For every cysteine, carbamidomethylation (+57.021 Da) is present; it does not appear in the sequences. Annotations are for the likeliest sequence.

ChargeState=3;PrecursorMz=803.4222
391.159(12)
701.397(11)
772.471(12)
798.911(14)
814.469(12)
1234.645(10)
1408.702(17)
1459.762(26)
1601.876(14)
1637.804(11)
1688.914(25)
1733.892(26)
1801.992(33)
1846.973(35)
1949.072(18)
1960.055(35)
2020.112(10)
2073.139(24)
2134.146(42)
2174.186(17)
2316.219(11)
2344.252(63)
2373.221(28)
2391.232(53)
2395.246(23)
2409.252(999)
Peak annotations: 701.397 y6 | 814.469 y7 +L | 1234.645 y10 +YAW | 1459.762 y12 +PQ | 798.911 y13^2 +H | 1733.892 y14 +H | 1846.973 y15 +I | 1960.055 y16 +L | 2073.139 y17 +L | 2174.186 y18 +T | 1408.702 b12
Proposed peptide: M(ox)STLLIHHPQYAWLQDLGLR (probable)
Modifications: oxidation on M1; Calculated monoisotopic mass: 2407.2471 Da; Intensity explained: 14%; Cleavages seen: 11 of 19; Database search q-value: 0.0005; Source protein: Alpha-aminoadipic semialdehyde dehydrogenase (Aldh7a1, Q9DBF1); Protein positions: 29-48; Taxon: Mus musculus; Precursor neutral mass: 2407.245 Da

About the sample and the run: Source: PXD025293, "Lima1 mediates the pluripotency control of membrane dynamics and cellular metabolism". This sample is of Mus musculus origin. The study examines the role of Lima1 in mouse embryos and pluripotent stem cells, including its control by the naive pluripotency circuit and its function in membrane blebbing and mitochondrial energetics. This proteomics dataset identifies potential Lima1 interactors by proximity-dependent biotinylation followed by enrichment of biotinylated peptides. Sample conditions: treatment: proximity-dependent biotinylation of Lima1 interactors; extract: anti-biotin antibody enrichment of biotinylated peptides. The digesting enzyme was trypsin. Instrument of acquisition: timsTOF Pro. Processing: isotope clusters collapsed and converted to charge 1; other peaks left as measured.